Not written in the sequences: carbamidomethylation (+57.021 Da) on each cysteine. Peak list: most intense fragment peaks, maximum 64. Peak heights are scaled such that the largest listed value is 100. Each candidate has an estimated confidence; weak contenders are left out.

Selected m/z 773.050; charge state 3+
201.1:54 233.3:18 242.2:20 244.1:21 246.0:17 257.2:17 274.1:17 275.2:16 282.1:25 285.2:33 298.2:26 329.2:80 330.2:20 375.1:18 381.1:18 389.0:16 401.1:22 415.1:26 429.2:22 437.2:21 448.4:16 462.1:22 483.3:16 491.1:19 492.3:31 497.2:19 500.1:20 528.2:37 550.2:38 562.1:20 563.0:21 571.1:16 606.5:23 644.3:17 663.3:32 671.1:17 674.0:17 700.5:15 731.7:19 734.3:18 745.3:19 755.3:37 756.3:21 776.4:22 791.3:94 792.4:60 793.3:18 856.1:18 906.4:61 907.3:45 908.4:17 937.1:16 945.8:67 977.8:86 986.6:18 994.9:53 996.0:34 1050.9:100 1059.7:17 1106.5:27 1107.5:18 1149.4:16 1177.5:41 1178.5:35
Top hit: SIQVGSHFHFAEAN[Deamidated]GALLFDR (very high)
PTMs: deamidation on N14; Chemical formula: C105H153N29O31; Monoisotopic mass: 2316.1287 Da; Source protein: Urease subunit beta (ureB, P71035); Location: 33-53; Neutral mass: 2316.128 Da; Order not shown by the fragments: S1-I2, G5-H9, F19-R21
Peak assignments: 791.3 y7 | 329.2 b3 | 945.8 y17(2+) | 906.4 y8 | 201.1 b2 | 994.9 y18(2+) | 907.3 y8 13C | 1177.5 y11 | 550.2 y4 | 1178.5 y11 13C | 663.3 y5 | 1106.5 y10 | 606.5 b11(2+) | 437.2 y3 | 497.2 b9(2+) | 1107.5 y10 13C | 734.3 y6 | 671.1 b12(2+)

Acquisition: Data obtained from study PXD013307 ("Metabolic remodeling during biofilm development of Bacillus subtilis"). Source species: Bacillus subtilis subsp. subtilis NCIB 3610 = ATCC 6051 = DSM 10. Sample details: strain: NCIB 3610; material: pellicle biofilm cells; time: 32 h. For digestion, trypsin was used. Fragmentation method: HCD. The fragment scans are low resolution (about ±0.5 m/z).